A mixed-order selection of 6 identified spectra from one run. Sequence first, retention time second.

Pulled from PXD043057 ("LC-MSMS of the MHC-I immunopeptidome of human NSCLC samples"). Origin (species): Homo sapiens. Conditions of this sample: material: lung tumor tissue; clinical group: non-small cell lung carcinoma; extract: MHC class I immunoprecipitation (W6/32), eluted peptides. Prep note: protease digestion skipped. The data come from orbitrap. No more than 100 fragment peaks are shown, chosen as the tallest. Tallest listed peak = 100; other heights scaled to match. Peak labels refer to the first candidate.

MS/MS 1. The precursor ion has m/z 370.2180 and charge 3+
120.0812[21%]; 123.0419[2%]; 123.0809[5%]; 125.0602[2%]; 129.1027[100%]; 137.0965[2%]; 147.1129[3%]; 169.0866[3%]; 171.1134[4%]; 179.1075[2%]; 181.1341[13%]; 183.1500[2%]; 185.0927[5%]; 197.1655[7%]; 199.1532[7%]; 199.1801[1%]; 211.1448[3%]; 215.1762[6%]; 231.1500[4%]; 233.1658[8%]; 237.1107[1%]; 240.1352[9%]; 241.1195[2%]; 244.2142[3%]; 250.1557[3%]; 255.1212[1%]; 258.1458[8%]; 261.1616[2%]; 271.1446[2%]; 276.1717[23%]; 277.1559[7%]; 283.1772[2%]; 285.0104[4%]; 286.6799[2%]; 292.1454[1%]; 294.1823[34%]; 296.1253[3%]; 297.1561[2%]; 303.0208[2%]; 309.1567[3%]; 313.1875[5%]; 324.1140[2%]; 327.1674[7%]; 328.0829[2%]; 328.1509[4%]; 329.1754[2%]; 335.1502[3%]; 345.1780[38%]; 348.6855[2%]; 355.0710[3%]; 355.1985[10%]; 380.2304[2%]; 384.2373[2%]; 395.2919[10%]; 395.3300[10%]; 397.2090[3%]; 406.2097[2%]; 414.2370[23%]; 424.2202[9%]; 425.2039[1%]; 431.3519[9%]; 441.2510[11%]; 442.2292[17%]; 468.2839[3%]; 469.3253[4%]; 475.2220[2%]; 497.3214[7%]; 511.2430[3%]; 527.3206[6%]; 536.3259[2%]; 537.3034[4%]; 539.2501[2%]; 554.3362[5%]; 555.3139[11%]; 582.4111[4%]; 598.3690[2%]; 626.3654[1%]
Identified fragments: 120.08 imm. F, 240.14 b2-H2O, 241.12 b2-NH3, 258.15 b2, 276.17 y2-H2O, 277.16 y2-NH3, 294.18 y2, 327.17 b3-H2O, 328.15 b3-NH3, 345.18 b3, 414.24 a4, 424.22 b4-H2O, 425.20 b4-NH3, 441.25 y3, 442.23 b4, 527.32 a5, 536.33 y4-H2O, 537.30 b5-H2O, 554.34 y4, 555.31 b5
Top candidate: KESPLLFKF
Posterior probability: 99%
Elution time: 108.7 minutes

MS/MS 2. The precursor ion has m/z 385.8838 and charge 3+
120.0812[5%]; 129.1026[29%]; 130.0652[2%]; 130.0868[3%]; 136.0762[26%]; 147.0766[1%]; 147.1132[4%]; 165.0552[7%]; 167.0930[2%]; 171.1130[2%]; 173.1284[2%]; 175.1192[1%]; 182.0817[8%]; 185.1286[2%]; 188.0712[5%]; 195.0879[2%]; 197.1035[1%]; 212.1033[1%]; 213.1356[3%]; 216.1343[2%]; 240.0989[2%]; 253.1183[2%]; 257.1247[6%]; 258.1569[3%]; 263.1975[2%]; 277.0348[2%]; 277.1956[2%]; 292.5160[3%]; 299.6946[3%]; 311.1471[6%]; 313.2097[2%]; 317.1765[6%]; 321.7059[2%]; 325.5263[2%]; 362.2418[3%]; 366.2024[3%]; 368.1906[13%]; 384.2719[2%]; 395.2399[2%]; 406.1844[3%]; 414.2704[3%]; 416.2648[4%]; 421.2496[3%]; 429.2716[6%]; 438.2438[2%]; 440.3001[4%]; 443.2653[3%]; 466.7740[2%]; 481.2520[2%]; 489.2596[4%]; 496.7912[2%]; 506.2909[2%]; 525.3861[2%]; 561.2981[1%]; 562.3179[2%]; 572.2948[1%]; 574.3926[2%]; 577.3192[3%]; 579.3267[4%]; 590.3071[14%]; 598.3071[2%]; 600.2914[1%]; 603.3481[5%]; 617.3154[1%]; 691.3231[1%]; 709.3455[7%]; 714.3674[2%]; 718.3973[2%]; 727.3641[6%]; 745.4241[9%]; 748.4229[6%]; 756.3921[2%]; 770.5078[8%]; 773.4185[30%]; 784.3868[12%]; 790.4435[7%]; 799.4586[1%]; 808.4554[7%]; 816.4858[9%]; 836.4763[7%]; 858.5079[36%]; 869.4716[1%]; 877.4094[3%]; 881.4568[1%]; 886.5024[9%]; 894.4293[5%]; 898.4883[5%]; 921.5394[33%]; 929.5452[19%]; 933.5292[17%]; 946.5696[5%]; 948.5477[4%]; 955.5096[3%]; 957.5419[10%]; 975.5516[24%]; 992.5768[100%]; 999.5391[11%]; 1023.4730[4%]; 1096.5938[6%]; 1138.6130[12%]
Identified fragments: 136.08 imm. Y, 182.08 y1, 253.12 y2, 258.16 b2, 366.20 y3, 443.27 b7-H2O^2, 577.32 b4, 579.33 y5, 617.32 b5-NH3, 718.40 y6-NH3, 773.42 b6-NH3, 790.44 b6, 881.46 y7-NH3, 886.50 b7-NH3, 898.49 y7, 957.54 b8-NH3, 999.54 y8
Top candidate: RTYRGRLAY
Posterior probability: 99%
Likely co-fragmented peptide: LEQGHTRQW, charge 3, m/z 385.53; its peaks: 489.26 y3, 590.31 y4, 727.36 y5, 784.39 y6
Elution time: 34.6 minutes

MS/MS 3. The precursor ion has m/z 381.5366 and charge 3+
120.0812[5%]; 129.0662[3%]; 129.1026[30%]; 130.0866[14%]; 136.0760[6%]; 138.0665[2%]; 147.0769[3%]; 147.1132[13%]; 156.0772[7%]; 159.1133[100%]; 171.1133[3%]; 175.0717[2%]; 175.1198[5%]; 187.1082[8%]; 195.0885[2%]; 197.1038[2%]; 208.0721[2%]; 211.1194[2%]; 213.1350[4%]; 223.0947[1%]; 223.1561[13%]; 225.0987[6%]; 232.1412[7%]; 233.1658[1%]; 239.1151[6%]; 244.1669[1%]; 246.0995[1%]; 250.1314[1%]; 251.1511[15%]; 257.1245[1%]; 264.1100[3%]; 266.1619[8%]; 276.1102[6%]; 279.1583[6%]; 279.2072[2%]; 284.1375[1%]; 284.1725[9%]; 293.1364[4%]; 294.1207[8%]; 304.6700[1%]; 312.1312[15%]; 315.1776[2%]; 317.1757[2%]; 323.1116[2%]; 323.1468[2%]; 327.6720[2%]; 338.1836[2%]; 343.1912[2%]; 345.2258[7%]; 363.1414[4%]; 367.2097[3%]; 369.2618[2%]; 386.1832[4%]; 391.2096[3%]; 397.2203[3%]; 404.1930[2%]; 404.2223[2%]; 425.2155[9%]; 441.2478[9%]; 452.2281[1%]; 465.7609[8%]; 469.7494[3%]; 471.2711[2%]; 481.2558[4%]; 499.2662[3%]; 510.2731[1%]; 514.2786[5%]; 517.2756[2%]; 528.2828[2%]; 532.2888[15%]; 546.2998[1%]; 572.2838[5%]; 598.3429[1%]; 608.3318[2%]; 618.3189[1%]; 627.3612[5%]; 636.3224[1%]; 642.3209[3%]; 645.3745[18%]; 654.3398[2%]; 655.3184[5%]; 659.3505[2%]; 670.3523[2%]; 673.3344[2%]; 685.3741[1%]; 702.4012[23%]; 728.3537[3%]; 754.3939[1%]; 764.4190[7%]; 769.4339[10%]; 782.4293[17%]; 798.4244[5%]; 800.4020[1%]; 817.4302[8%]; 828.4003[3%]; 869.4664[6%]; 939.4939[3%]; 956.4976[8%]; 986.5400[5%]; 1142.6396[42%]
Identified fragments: 120.08 imm. F, 129.10 y1-H2O, 130.09 y1-NH3, 147.11 y1, 159.11 a2, 187.11 b2, 266.16 y2-H2O, 284.17 y2, 294.12 int. SSH-H2O, 312.13 int. SSH, 338.18 int. SHL, 367.21 y3-H2O, 386.18 int. FTH, 425.22 int. SSHL, 469.75 y8-H2O^2, 499.27 int. HLFT, 514.28 y4-H2O, 528.28 y9^2, 532.29 y4, 627.36 y5-H2O, 645.37 y5, 764.42 y6-H2O, 782.43 y6, 869.47 y7, 956.50 y8
Top candidate: SVSSHLFTHK
Posterior probability: 99%
Elution time: 41.6 minutes

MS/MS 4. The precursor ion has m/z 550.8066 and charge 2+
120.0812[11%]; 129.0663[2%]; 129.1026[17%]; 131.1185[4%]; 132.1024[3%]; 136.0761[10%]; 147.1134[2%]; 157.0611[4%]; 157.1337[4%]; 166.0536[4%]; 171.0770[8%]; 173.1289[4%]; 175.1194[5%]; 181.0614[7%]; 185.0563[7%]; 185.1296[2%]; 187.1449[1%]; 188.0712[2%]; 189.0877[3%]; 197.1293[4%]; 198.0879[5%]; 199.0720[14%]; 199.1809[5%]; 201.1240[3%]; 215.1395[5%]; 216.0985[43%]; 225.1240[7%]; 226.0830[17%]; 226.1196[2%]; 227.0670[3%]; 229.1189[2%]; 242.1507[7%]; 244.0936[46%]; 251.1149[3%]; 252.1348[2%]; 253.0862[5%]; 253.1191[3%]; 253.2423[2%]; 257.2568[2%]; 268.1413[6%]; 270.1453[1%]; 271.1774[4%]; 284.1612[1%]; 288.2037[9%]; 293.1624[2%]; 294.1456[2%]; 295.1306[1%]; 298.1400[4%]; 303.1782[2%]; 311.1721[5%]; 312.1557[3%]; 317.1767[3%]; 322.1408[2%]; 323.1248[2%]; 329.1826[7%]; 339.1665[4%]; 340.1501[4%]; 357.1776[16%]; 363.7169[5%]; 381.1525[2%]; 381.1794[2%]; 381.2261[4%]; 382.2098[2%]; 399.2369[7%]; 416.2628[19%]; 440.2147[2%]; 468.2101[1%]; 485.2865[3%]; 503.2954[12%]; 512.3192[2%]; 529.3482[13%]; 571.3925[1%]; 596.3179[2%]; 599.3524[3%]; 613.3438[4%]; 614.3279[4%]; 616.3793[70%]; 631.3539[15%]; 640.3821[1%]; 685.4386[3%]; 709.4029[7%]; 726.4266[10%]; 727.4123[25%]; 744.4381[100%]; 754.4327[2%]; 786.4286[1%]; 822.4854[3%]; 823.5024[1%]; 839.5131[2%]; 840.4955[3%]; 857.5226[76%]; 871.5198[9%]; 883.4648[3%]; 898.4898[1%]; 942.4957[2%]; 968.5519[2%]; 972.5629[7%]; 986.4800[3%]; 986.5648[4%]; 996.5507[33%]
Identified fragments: 132.10 y1, 173.13 int. SI-CO, 201.12 int. SI, 216.10 a2, 226.08 b2-H2O, 227.07 b2-NH3, 242.15 int. LQ, 244.09 b2, 271.18 y2-NH3, 288.20 y2, 329.18 a3, 339.17 b3-H2O, 340.15 b3-NH3, 357.18 b3, 363.72 y6-H2O^2, 399.24 y3-NH3, 416.26 y3, 468.21 b4-NH3, 485.29 int. SIQR, 512.32 y4-NH3, 529.35 y4, 599.35 y5-NH3, 616.38 y5, 726.43 y6-H2O, 727.41 y6-NH3, 744.44 y6, 839.51 y7-H2O, 840.50 y7-NH3, 857.52 y7, 968.55 y8-H2O, 986.56 y8
Top candidate: NELQSIQRL
Posterior probability: 99%
Elution time: 79.4 minutes

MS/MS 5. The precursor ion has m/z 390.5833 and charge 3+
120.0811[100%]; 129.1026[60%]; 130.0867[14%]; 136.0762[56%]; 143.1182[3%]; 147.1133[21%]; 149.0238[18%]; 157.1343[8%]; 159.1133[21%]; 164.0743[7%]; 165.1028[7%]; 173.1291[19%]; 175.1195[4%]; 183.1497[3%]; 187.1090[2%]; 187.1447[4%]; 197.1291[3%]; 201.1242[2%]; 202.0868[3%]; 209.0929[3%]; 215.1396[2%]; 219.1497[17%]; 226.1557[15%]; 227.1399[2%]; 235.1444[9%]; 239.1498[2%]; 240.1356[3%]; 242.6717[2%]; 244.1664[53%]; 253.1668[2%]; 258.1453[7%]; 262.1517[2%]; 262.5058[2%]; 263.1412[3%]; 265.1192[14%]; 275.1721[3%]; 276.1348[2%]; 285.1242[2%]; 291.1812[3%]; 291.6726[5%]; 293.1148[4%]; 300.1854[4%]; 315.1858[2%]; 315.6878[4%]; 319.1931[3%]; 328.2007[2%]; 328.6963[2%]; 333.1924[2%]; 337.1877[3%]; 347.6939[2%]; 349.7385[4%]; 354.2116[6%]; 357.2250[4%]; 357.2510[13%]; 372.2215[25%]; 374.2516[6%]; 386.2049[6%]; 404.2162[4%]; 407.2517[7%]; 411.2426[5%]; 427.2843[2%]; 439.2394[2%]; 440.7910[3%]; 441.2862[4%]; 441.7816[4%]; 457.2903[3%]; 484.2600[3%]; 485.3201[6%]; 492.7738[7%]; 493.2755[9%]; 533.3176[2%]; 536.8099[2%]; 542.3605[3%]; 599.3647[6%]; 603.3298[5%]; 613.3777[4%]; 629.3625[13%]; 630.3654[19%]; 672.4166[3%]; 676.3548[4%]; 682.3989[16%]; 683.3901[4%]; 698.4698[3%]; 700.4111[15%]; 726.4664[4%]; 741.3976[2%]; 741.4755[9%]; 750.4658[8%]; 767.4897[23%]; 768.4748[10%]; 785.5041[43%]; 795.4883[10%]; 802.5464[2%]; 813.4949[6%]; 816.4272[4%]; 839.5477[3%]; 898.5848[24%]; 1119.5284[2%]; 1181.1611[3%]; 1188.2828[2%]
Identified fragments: 129.10 y1-H2O, 130.09 y1-NH3, 147.11 y1, 173.13 a2, 201.12 b2, 226.16 y2-H2O, 227.14 y2-NH3, 244.17 y2, 291.18 b5-H2O^2, 291.67 b5-NH3^2, 300.19 b5^2, 357.23 b3, 357.25 y3, 407.25 b7^2, 485.32 b4, 599.36 b5, 672.42 a6, 682.40 b6-H2O, 683.39 b6-NH3, 700.41 b6, 785.50 a7, 795.49 b7-H2O, 813.49 b7
Top candidate: SLRKNTILPK
Posterior probability: 99%
Elution time: 36.2 minutes

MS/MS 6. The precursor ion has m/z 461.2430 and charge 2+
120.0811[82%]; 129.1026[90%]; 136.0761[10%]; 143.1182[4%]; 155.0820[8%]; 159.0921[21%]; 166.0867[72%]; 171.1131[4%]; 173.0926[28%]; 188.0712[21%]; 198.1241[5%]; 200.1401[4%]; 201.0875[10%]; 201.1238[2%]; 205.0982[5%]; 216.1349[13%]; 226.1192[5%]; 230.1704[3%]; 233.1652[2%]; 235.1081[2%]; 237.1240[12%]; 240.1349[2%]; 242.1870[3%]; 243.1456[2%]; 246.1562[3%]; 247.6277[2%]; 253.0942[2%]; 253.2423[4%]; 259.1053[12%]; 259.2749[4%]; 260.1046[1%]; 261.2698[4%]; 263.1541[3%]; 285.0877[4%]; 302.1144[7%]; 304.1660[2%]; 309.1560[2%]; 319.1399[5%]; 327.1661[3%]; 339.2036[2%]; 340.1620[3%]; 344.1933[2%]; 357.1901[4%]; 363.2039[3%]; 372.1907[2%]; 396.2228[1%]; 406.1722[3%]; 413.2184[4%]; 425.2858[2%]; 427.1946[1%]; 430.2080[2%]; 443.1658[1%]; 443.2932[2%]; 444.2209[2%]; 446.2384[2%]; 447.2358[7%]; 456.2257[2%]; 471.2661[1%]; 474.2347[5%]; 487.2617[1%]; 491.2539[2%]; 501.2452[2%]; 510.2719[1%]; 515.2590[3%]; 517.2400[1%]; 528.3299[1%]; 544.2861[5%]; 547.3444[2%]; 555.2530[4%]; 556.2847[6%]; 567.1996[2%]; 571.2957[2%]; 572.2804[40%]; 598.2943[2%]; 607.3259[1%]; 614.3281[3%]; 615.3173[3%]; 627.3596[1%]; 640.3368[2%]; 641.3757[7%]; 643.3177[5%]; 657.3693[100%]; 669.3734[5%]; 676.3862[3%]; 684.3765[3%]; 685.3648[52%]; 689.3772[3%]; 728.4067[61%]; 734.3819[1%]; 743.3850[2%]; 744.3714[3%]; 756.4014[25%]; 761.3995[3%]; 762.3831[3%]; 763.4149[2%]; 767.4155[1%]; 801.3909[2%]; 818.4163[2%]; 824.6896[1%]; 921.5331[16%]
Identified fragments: 120.08 imm. F, 166.09 y1, 173.09 a2, 201.09 b2, 237.12 y2, 340.16 b3-NH3, 357.19 b3, 427.19 b4-NH3, 444.22 b4, 487.26 a5, 515.26 b5, 544.29 a6, 555.25 b6-NH3, 572.28 b6, 657.37 a7, 685.36 b7, 728.41 a8, 756.40 b8
Top candidate: AERSAGLAF
Posterior probability: 99%
Elution time: 69.9 minutes